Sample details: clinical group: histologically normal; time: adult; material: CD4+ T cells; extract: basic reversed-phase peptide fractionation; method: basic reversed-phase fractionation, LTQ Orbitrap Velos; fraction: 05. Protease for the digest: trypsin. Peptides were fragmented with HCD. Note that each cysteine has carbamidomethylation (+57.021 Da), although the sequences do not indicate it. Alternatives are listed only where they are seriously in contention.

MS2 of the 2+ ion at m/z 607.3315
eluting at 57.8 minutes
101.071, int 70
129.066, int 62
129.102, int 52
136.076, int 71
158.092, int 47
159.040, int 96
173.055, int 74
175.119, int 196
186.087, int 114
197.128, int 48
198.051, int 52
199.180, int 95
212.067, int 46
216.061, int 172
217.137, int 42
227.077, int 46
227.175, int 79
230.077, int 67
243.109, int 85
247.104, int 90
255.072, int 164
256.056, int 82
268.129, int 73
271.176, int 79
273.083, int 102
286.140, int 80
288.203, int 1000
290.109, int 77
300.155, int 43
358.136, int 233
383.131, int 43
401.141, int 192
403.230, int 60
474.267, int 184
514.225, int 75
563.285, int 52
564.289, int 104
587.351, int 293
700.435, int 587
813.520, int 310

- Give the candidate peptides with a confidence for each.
  [Carbamyl]-N[Deamidated]GGQILIADLR
Est. probability: 99%
Close rivals: -

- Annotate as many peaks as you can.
  imm(Q): 101.071
y1-NH3: 158.092
b1: 159.040
y1: 175.119
internal GQ: 186.087
b2-H2O: 198.051
internal IL-CO: 199.180
b2: 216.061
internal IL: 227.175
internal GGQ: 243.109
b3-H2O: 255.072
b3-NH3: 256.056
y2-NH3: 271.176
b3: 273.083
y2: 288.203
internal IAD: 300.155
b4-H2O: 383.131
b4: 401.141
y3: 403.230
y4: 474.267
b5: 514.225
y5: 587.351
y6: 700.435
y7: 813.520

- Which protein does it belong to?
  Protein SEC13 homolog (SEC13, P55735), residues 44 to 54.